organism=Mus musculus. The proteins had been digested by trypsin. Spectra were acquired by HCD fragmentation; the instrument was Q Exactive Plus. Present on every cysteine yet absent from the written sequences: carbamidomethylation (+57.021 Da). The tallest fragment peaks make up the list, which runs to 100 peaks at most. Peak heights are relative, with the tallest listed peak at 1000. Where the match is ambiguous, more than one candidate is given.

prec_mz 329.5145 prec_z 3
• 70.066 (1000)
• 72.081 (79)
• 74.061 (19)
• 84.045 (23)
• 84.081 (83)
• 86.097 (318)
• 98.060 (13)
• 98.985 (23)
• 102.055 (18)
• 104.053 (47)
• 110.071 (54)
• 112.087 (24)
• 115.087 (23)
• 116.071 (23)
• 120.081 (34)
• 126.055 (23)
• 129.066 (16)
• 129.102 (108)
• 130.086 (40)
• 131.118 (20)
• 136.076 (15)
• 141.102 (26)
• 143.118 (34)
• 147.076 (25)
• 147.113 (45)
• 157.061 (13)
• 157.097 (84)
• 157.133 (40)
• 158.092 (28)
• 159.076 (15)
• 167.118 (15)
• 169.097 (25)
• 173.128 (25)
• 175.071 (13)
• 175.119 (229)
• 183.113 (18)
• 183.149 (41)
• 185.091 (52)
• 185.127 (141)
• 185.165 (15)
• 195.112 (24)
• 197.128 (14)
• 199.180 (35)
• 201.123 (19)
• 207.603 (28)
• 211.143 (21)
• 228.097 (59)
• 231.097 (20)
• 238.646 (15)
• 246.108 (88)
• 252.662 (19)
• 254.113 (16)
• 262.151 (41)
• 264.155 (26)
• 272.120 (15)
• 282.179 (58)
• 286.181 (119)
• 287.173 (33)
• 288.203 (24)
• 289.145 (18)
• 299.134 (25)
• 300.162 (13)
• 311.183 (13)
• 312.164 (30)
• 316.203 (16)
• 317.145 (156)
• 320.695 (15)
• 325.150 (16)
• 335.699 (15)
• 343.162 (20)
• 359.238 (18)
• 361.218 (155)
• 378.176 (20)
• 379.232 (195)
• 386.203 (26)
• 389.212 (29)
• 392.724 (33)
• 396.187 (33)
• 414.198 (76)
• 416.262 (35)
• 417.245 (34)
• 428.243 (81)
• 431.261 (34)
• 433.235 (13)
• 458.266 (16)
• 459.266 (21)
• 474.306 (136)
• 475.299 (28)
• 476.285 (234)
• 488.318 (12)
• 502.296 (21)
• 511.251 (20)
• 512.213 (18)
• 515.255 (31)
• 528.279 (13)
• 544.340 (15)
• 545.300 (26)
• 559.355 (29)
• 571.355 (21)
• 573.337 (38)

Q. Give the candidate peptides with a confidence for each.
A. LANDPTSLR (90%)

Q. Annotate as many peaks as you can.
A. 175.12 y1+, 288.20 y2+, 476.29 y4+, 238.65 y4++, 573.34 y5+, 287.17 y5++, 185.13 b2+, 414.20 b4+, 511.25 b5+, 158.09 y1-NH3+, 458.27 y4-H2O+, 167.12 b2-H2O+, 396.19 b4-H2O+, 157.13 a2+, 386.20 a4+, 173.13 int. SL-CO, 183.11 int. SL-H2O, 201.12 int. SL, 70.07 P immonium, 74.06 T immonium, 86.10 L/I immonium, 112.09 R-NH3 immonium